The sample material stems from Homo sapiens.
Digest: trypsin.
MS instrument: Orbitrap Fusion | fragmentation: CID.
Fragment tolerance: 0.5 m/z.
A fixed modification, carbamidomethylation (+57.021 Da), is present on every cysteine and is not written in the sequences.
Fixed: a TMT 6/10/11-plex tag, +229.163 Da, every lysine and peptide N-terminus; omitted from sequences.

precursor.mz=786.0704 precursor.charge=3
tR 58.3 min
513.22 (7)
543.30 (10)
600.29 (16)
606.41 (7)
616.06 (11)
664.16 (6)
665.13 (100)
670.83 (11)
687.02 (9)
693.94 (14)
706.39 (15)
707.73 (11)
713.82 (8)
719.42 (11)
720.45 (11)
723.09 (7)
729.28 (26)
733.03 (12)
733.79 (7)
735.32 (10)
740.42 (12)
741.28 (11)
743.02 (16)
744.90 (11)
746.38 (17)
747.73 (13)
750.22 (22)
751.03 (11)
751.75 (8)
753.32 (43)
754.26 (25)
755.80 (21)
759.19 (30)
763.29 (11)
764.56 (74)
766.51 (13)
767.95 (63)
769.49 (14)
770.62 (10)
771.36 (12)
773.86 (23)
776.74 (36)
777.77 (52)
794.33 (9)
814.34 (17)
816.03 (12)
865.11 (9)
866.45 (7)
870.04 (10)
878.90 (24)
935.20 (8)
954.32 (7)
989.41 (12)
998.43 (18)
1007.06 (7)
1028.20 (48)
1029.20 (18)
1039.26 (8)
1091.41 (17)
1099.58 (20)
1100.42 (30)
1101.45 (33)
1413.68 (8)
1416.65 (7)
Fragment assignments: {"606.41": "y6+", "794.33": "y8+", "1028.20": "y10+", "771.36": "y14++", "814.34": "y15++", "878.90": "y16++", "600.29": "b3+", "729.28": "b4+", "665.13": "b9++", "746.38": "b10++", "1091.41": "b18++", "989.41": "b16-H2O++", "543.30": "b7++ or y15+++", "998.43": "b16++ or y18-H2O++", "1029.20": "y10+ isotope"}
Match: LQEESLRQDYASTSASVSR
ID confidence: 99%
Formula: C95[13C]4H163N28[15N]O37
Monoisotopic mass: 2355.1869 Da
Precursor error: +1.0 ppm
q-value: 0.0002
Organism: Homo sapiens
Neutral mass: 2355.189 Da
Order not shown by the fragments: L1-E3, L6-D9, S12-T13, S14-S18